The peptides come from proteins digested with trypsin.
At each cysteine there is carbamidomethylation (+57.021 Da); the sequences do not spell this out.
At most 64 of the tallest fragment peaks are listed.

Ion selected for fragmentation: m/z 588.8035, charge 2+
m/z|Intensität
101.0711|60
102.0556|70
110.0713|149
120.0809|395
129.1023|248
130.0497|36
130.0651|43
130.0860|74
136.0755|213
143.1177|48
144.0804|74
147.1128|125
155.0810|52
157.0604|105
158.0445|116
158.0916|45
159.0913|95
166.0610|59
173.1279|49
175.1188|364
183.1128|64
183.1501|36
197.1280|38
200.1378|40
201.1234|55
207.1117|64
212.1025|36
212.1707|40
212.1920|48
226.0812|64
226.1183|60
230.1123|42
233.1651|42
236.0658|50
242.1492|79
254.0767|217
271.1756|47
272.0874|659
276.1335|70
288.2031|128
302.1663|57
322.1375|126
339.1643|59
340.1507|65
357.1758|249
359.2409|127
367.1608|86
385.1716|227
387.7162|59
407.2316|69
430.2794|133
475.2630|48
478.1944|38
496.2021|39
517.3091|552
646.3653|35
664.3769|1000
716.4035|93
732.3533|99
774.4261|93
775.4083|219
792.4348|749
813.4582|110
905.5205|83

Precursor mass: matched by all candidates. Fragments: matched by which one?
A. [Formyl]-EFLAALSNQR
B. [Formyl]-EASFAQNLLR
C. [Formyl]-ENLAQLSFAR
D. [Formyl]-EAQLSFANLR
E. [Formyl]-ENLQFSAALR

Option: E; peptide: [Formyl]-ENLQFSAALR. Count the b and y ions that match: 2 for A, 3 for B, 6 for C, 3 for D and 11 for E.

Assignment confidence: 85%
Ion assignments: 664.3769 [y6]; 792.4348 [y7]; 272.0874 [b2]; 517.3091 [y5]; 120.0809 [imm F]; 175.1188 [y1]; 357.1758 [a3]; 385.1716 [b3]; 775.4083 [y7-NH3]; 254.0767 [b2-H2O]; 430.2794 [y4]; 288.2031 [y2]; 359.2409 [y3]; 158.0445 [b1]; 774.4261 [y7-H2O]; 367.1608 [b3-H2O]; 905.5205 [y8]; 242.1492 [internal LQ]; 102.0556 [imm E]; 276.1335 [internal QF]; 101.0711 [imm Q]; 387.7162 [y7-H2O++]; 271.1756 [y2-NH3]; 158.0916 [y1-NH3]; 230.1123 [internal SAA]; 496.2021 [b4-NH3]; 212.1025 [internal SAA-H2O]; 130.0497 [a1]; 646.3653 [y6-H2O]